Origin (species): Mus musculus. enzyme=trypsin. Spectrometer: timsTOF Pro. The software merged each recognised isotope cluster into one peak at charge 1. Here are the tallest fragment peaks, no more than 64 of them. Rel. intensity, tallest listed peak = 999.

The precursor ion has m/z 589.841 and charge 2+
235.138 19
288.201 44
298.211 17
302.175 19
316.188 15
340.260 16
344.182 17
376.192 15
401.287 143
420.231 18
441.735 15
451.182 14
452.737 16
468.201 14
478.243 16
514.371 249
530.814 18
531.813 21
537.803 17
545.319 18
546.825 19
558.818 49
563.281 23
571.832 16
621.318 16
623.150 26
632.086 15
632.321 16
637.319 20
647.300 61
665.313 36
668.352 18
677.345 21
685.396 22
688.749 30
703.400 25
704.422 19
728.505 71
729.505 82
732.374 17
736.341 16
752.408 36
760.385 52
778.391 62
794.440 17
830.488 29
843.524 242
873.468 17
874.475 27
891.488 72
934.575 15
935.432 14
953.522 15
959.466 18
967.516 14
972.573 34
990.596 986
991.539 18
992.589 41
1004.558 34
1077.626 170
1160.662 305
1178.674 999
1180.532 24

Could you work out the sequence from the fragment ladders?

Neutral mass 1177.667 Da (precursor m/z 589.841, 2+).

y ions, from the C-terminus, starting at water plus a proton (19.018):
y2 288.201: +269.183 = a gap that could be L/I + R
y3 401.287: +113.086 = L/I
y4 514.371: +113.084 = L/I
y ion 728.505: +214.134 = a gap that could be L/I + T
y ion 843.524: +115.019 = D
y ion 990.596: +147.072 = F
y ion 1077.626: +87.030 = S
Subtract the last y ion from the whole peptide (MH+): 101.05 = T

b series, N-terminal end first, starting from the mass of a proton (1.007):
b ion 451.182: +450.175 = a stretch of undetermined residues
b ion 665.313: +214.131 = a gap that could be L/I + T
b ion 778.391: +113.078 = L/I
b ion 891.488: +113.097 = L/I
b ion 1004.558: +113.070 = L/I
Interval from the last b ion to the full peptide (MH+ less H2O): 156.11 = R

These singly charged ions give only part of the sequence: TSFD[214.131 Da]LLLR. Read L as L or I.

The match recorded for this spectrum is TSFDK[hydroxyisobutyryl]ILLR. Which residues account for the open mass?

214.131 = K[hydroxyisobutyryl] (calculated 214.132)
Peptide mass: 1177.671 Da (calculated).

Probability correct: 90%
Identified fragments:
1178.674: parent
990.596: y7
514.371: y4
843.524: y6
1077.626: y8
401.287: y3
891.488: b7
728.505: y5
778.391: b6
647.300: b5-H2O
760.385: b6-H2O
288.201: y2
665.313: b5
1004.558: b8
972.573: y7-H2O
637.319: a5
530.814: y8-NH3^2+
873.468: b7-H2O
340.260: ILL internal
451.182: b4